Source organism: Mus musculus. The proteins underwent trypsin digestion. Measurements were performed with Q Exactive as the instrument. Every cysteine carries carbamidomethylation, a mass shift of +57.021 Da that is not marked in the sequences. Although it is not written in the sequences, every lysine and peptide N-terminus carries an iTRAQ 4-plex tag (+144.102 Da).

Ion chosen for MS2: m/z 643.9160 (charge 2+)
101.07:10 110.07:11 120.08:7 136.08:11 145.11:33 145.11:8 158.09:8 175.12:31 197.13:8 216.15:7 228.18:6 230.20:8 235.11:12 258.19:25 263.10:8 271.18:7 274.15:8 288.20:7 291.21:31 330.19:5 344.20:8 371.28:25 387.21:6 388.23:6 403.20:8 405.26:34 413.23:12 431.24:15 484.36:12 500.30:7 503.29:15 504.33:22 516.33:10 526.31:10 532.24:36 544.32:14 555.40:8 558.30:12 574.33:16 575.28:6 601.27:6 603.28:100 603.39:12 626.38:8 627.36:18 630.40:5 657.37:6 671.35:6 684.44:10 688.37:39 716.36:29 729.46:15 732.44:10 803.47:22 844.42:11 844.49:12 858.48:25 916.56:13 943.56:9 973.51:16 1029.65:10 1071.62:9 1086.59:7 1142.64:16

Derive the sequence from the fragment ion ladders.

From precursor m/z 643.9160 and charge 2+, the neutral mass comes to 1285.817 Da.

y ladder, starting at 19.018 for water plus a proton, read from the C-terminus:
y1 291.21: +272.19 = K(+144.10)
y2 405.26: +114.05 = N
y3 504.33: +99.07 = V
y4 603.39: +99.06 = V
y5 732.44: +129.05 = E
y6 803.47: +71.03 = A
y7 916.56: +113.09 = L/I
y8 1029.65: +113.09 = L/I
Final y -> MH+: 257.17 = L/I with the terminal +144.10

Take a proton (1.007) as the start and read the b series from the N-terminus:
b1 258.19: +257.18 = L/I with the terminal +144.10
b2 371.28: +113.09 = L/I
b3 484.36: +113.08 = L/I
b4 555.40: +71.04 = A
b5 684.44: +129.04 = E

The peptide in the match is IIIAEVVNK, at 1285.821 Da by calculation. The steps do not tell L from I, so the letters chosen there are not shown by the ladders.

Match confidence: 99%
Annotated peaks: 405.26 y2, 145.11 cleaved tag, 291.21 y1, 258.19 b1, 371.28 b2, 803.47 y6, 504.33 y3, 916.56 y7, 603.39 y4, 484.36 b3, 684.44 b5, 1029.65 y8, 732.44 y5, 230.20 a1, 555.40 b4, 388.23 y2-NH3